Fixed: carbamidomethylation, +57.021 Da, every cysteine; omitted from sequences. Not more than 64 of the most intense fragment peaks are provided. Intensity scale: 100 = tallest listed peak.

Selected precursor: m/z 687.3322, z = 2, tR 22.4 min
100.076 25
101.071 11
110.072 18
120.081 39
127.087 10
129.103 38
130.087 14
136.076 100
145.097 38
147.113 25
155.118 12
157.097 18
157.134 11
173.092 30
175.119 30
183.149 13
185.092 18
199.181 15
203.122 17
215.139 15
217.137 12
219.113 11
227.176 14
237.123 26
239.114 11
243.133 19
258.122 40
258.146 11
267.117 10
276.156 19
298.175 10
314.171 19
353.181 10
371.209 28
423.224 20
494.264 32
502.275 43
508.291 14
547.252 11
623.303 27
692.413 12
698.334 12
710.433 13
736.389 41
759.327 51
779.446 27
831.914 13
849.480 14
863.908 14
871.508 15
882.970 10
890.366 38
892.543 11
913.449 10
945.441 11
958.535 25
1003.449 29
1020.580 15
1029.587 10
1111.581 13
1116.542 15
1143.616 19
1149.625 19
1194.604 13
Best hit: AWLIMPDDEAGR (confident, 99%)
PTMs: none; Calculated monoisotopic mass: 1372.6445 Da; Share of listed intensity explained: 18%; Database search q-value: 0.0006; Protein's organism: Vibrio cholerae
Labelled peaks:
mz,ion
175.119,y1
258.122,b2
371.209,b3
547.252,y5
759.327,y7
890.366,y8
1003.449,y9
1116.542,y10
Apparently also in the isolation window: ATYTQTHM[Oxidation]DFIIEAFEK (3+, m/z 687.66): y1 147.113, b2 173.092, y2 276.156, y3 423.224, y4 494.264, y5 623.303, y6 736.389

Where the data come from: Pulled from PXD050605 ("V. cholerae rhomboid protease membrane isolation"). Organism(s): Vibrio cholerae O1 biovar El Tor str. N16961. Experimental condition: strain: N16961; material: membrane fraction; fraction: gel band 10. Proteins were subjected to digestion with trypsin. The mass spectrometer was Orbitrap Fusion Lumos.